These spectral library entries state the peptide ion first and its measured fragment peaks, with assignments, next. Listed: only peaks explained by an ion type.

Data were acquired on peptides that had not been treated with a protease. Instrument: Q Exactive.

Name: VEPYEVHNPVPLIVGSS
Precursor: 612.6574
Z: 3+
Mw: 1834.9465
Mz: [175.072,193.082,201.124,229.118,232.093,331.162,349.172,582.786,631.315,968.447,1065.500,1164.568,1374.712]
relInt: [37.0,43.4,100.0,54.0,43.5,25.4,13.4,30.2,16.4,39.5,16.3,51.6,17.8]
ann: ["y2-18","y2","a2","b2","y3-18","y4-18","y4","b10^2","b11^2","b8","b9","b10","b12"]
Estimated probability: 99%

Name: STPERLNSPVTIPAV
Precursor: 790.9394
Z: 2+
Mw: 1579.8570
Mz: [141.102,161.092,169.097,169.134,189.087,189.124,197.128,199.108,268.165,280.166,286.176,298.176,399.261,443.225,532.281,541.287,582.804,591.810,684.369,697.362,798.411,857.445,867.431,885.443,982.492,1053.569,1081.564,1154.619,1164.602,1182.614,1267.703,1277.688,1295.697,1392.792]
relInt: [20.9,1.5,57.7,4.9,5.9,8.3,2.7,1.5,2.8,9.3,100.0,3.0,3.8,2.4,2.5,3.5,5.2,2.6,3.0,2.7,6.1,4.6,3.1,13.6,1.1,8.7,17.2,8.5,27.4,28.1,90.3,3.4,71.5,1.3]
ann: ["internal PA-28","a2","internal PA","internal PV-28","b2","y2","internal PV","internal TP","y3-18","internal PVT-18","y3","internal PVT","y4","b8^2","b10-18^2","b10^2","b11-18^2","b11^2","b6","internal PERLNS","b7","a8","b8-18","b8","b9","a10","b10","a11","b11-18","b11","a12","b12-18","b12","y13"]
Estimated probability: 99%

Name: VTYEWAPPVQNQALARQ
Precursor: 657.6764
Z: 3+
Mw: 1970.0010
Mz: [141.102,147.077,159.092,169.097,169.134,173.129,197.129,201.123,237.124,243.109,265.121,293.113,294.181,303.177,346.177,374.214,422.240,479.192,487.300,536.283,558.336,562.814,602.827,611.339,686.394,732.337,750.346,783.411,800.438,911.466,928.496,1107.591,1124.615,1204.635,1221.668]
relInt: [5.5,5.5,10.2,28.1,17.1,11.4,6.2,20.8,9.8,6.0,39.3,13.8,18.4,11.4,15.3,28.1,27.5,5.4,40.1,5.9,57.7,11.9,26.6,100.0,17.5,6.3,29.4,10.9,46.9,18.4,34.7,12.1,14.2,5.8,14.4]
ann: ["internal AP-28","y1","W immonium","internal AP","internal PV-28","a2","internal PV","b2","internal TY-28","internal QN","internal TY","internal YE","internal PPV","y2","b3-18","y3","internal PPVQ","internal YEW","y4","internal PPVQN","y5","y10^2","y11-17^2","y11^2","y6","b6-18","b6","y7-17","y7","y8-17","y8","y10-17","y10","y11-17","y11"]
Estimated probability: 99%

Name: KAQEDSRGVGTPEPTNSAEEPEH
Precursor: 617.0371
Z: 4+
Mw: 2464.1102
Mz: [156.077,171.113,181.097,199.108,202.082,227.102,267.109,295.140,313.151,364.162,382.172,493.205,511.216,514.761,547.227,555.738,556.280,565.285,572.269,613.812,622.247,640.257,669.326,678.332,711.295,768.375,777.383,798.326,912.371,1093.446,1129.556]
relInt: [43.9,9.7,4.3,12.6,3.0,17.5,2.9,2.7,3.6,2.9,65.7,14.8,4.6,3.7,4.7,9.3,12.5,43.9,5.4,8.6,13.1,16.7,10.2,100.0,19.0,16.5,3.6,12.6,16.6,3.8,3.8]
ann: ["y1","internal TP-28","internal TP-18","internal TP","internal NS","internal PE","y2-18","internal PTN-18","internal PTN","y3-18","y3","y4-18","y4","b10^2","y10-17^2","y10^2","b11-18^2","b11^2","b5","b12^2","y5-18","y5","b13-18^2","b13^2","y6","b15-18^2","b15^2","y7","y8","y10-17","b11"]
Estimated probability: 99%

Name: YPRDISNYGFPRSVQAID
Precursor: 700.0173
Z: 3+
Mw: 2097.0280
Mz: [157.134,185.129,201.124,247.129,532.251,568.321,639.357,732.370,733.861,768.865,777.381,826.914,846.411,882.433,885.480,890.943,917.952,926.461,1009.472,1049.461,1066.497,1089.572,1185.575,1213.562]
relInt: [12.0,4.9,5.7,14.2,7.2,11.0,15.0,2.4,4.9,4.5,6.8,31.0,26.1,8.1,23.4,81.0,7.5,100.0,7.4,3.6,19.2,7.5,5.8,9.3]
ann: ["internal AI-28","internal AI","internal IS","y2","b4","internal PRSVQ","internal PRSVQA","b6","b12^2","b13-17^2","b13^2","b14^2","b7","b15-17^2","y8","b15^2","b16-17^2","b16^2","b8","b9-17","b9","y10","a10","b10"]
Estimated probability: 99%